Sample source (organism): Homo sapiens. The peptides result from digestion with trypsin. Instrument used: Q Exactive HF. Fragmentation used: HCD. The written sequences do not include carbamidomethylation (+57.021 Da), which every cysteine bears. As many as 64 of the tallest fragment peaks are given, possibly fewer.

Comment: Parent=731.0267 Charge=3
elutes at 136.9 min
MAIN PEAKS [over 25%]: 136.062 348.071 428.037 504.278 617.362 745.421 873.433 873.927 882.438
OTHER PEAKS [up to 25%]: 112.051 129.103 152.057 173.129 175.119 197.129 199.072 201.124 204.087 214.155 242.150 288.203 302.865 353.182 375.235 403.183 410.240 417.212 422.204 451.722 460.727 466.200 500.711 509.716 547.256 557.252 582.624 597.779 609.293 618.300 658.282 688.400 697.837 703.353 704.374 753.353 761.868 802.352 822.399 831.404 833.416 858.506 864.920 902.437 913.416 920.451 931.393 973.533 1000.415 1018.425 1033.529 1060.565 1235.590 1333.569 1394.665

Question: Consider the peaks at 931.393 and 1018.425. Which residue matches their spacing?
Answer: The separation is 87.032, consistent with serine (S) at residue mass 87.032.

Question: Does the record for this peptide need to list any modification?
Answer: Yes, specifically cyclisation to pyroglutamate on the N-terminus and phosphorylation on S5.

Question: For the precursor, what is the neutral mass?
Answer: It comes to 2190.058 Da, via (m/z − 1.00728) × 3.

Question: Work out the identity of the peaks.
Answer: 175.12 [y_1] | 288.20 [y_2] | 375.24 [y_3] | 504.28 [y_4] | 617.36 [y_5] | 688.40 [y_6] | 745.42 [y_7] | 858.51 [y_8] | 973.53 [y_9] | 1060.57 [y_10] | 410.24 [b_4] | 802.35 [b_7] | 931.39 [b_8] | 466.20 [b_8^2+] | 1018.43 [b_9] | 509.72 [b_9^2+] | 1333.57 [b_12] | 704.37 [b_7-98] | 833.42 [b_8-98] | 417.21 [b_8-98^2+] | 920.45 [b_9-98] | 1000.42 [b_9-18] | 460.73 [b_9-98^2+] | 500.71 [b_9-18^2+] | 1033.53 [b_10-98] | 557.25 [b_10-18^2+] | 1235.59 [b_12-98] | 618.30 [b_12-98^2+] | 658.28 [b_12-18^2+] | 703.35 [b_14-98^2+] | 173.13 [int. SL-28] | 201.12 [int. SL] | 242.15 [int. LGA] | 403.18 [int. SLSD]

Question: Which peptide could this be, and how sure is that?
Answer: [-17.0265]-QGLKS[+79.9663]PQESLSDLGAIESLR
Confidence: 0.99
Next best: none found